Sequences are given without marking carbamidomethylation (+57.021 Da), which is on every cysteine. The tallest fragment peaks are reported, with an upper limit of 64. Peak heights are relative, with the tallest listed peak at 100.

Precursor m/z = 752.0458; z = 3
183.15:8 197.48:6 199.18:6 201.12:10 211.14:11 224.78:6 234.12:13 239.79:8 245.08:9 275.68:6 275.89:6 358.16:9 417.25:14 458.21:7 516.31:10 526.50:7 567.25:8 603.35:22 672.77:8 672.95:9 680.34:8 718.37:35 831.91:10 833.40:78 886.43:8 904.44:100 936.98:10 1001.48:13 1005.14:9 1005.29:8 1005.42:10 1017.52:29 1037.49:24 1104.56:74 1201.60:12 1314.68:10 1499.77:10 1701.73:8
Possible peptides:
* TGNFFLLDEISLADDSVLER [99%]
Modified residues: none; Calculated monoisotopic mass: 2253.1165 Da; Precursor mass error: -0.4 ppm; Explained intensity: 69%
Fragment ions: y8 904.44, y7 833.40, y10 1104.56, y6 718.37, y9 1017.52, b9 1037.49, y5 603.35, y3 417.25, y4 516.31, internal-IS 201.12, internal-LDE 358.16, internal-DE 245.08, b5 567.25, b6 680.34, y8-H2O 886.43

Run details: The material is from Saccharomyces cerevisiae. enzyme=trypsin. MS instrument: Orbitrap Fusion Lumos. Where isotope peaks gave a fragment's charge, it was converted to its singly charged m/z.